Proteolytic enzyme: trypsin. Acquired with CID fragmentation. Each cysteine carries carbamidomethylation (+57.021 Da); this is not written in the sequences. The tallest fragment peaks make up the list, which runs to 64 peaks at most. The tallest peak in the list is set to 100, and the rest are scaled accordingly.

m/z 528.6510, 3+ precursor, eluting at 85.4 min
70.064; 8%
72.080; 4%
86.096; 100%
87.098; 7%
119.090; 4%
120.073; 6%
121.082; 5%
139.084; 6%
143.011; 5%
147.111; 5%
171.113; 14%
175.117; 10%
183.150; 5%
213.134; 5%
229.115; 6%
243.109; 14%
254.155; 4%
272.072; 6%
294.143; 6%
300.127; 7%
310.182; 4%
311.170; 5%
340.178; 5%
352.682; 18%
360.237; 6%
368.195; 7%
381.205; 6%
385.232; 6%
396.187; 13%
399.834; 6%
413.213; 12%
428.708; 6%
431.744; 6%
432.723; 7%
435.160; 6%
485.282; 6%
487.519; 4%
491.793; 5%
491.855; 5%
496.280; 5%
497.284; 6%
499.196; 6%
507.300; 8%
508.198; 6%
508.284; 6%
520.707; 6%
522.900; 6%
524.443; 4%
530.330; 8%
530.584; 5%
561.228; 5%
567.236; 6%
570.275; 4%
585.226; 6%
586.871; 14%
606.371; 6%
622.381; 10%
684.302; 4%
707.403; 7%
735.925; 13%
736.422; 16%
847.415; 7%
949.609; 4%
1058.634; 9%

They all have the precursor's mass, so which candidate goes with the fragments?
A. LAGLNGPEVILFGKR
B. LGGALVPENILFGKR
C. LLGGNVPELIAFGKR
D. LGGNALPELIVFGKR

Answer: D (LGGNALPELIVFGKR).

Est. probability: 0.99
Matched peaks: 175.117: y1, 360.237: y3, 507.300: y4, 254.155: y4++, 606.371: y5, 1058.634: y9, 707.403: y13++, 735.925: y14++, 171.113: b2, 413.213: b5, 396.187: b5-NH3, 508.284: b6-H2O, 243.109: GNA internal, 70.064: P immonium, 72.080: V immonium, 86.096: L/I immonium, 87.098: L/I immonium M+1, 736.422: y14++ M+1